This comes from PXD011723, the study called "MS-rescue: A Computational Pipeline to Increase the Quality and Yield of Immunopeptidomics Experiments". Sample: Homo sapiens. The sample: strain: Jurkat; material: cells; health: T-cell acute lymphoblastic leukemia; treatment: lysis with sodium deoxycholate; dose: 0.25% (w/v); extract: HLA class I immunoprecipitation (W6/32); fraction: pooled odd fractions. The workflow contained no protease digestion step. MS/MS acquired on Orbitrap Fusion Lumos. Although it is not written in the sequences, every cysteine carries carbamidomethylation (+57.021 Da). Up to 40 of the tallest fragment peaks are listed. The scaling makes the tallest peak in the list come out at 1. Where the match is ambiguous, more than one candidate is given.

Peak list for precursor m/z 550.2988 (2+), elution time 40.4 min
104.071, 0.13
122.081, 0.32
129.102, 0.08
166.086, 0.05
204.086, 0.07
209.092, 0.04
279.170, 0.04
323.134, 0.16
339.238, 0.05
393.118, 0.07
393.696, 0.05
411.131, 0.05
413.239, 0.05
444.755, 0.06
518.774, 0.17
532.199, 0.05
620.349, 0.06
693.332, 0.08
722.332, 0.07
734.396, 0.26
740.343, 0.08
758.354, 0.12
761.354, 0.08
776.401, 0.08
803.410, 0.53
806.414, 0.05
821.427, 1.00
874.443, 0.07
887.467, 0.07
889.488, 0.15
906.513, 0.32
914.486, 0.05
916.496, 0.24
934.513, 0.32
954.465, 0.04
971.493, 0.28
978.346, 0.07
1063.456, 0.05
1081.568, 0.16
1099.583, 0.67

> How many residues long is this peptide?
10 residues in total.

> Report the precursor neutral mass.
1098.583 Da, i.e. (m/z − 1.00728) × 2.

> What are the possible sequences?
KPISGHNSLF (very high, 99%)

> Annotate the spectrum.
mz,ion
821.43,b8
1099.58,precursor
803.41,b8-H2O
906.51,a9
934.51,b9
971.49,y9
734.40,b7
916.50,b9-H2O
761.35,y7
874.44,y8
620.35,b6
166.09,y1
339.24,b3
279.17,y2
954.47,y9-NH3

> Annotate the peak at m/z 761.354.
m/z 761.354 is labelled y7, which refers to the last 7 residues (SGHNSLF), charge 1+.

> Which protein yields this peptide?
T cell receptor beta variable 12-3 (TRBV12-3, P01733), residues 43 to 52.

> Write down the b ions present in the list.
b3, b6, b7, b8 and b9.

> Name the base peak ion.
The signal at m/z 821.427 is annotated b8: the first 8 residues (KPISGHNS), charge 1+.